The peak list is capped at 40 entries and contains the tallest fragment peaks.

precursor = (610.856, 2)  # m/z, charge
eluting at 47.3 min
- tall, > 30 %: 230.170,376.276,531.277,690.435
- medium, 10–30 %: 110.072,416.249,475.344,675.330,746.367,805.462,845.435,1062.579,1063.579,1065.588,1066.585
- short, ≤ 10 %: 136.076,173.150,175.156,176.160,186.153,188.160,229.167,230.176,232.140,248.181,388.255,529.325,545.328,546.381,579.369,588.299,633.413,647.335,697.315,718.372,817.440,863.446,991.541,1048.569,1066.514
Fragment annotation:
whole tag	230.170
y1	376.276
a1	388.255
b1	416.249
y2	475.344
b2	531.277
y3	546.381
b3	588.299
y4	633.413
a4	647.335
b4	675.330
y5	690.435
a5	718.372
b5	746.367
y6	805.462
a6	817.440
b6	845.435
Match: [TMT6plex]-WDGSAVK[TMT6plex], 0.99
PTMs: a TMT 6/10/11-plex tag on the N-terminus and a TMT 6/10/11-plex tag on K7
Formula: C50[13C]8H91N11[15N]2O15
Matched intensity: 68%
From protein: Signal peptidase complex subunit 2 (SPCS2, Q15005)
Measured neutral mass: 1219.697 Da
Residues whose order the peaks leave open: none

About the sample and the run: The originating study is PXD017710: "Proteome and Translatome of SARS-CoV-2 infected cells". The analysed material came from Homo sapiens. Experimental condition: run type: fraction series; material: cells; fraction: 5. Protein cleavage by trypsin. Setup: Q Exactive HF, HCD.